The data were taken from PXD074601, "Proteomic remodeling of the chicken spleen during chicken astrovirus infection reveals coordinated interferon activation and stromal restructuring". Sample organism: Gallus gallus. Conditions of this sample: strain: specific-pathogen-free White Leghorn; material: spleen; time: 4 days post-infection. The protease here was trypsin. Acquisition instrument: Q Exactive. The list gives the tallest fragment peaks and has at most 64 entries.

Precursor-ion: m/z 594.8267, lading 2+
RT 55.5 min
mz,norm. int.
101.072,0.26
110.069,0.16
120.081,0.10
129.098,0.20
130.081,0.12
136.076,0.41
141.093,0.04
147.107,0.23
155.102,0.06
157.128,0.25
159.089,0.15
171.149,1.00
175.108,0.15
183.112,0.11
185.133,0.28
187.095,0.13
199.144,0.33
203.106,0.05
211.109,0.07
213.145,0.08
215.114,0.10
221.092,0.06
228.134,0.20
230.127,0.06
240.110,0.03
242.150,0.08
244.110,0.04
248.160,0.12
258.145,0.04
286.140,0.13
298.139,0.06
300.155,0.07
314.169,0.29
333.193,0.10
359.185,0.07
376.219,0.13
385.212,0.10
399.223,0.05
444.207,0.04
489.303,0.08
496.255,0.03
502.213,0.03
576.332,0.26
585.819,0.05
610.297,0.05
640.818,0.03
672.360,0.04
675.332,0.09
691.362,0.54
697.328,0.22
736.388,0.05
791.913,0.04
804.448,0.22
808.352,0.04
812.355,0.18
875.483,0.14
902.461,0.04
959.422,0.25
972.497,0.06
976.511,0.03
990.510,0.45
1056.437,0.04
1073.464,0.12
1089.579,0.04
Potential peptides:
  VVDALN[Deamidated]SIQTK | very strong, 99%
Calculated mass: 1187.6398 Da
Matched intensity: 49%
Protein match: Carbonic anhydrase 2 (CA2, P07630)
Protein's organism: Gallus gallus
Order not fixed by the main ion series: T10-K11
What each peak is: a2 at 171.15 | y6 at 691.36 | y9 at 990.51 | b2 at 199.14 | b3 at 314.17 | y5 at 576.33 | immonium Q at 101.07 | y7 at 804.45 | y8 at 875.48 | VDA internal at 286.14 | y3 at 376.22 | y2 at 248.16 | b4 at 385.21 | IQ internal at 242.15 | y4 at 489.30 | DAL internal at 300.16 | y9-H2O at 972.50 | VDAL internal at 399.22 | prec-H2O(2+) at 585.82 | y10 at 1089.58 | N[Deamidated]SIQ internal at 444.21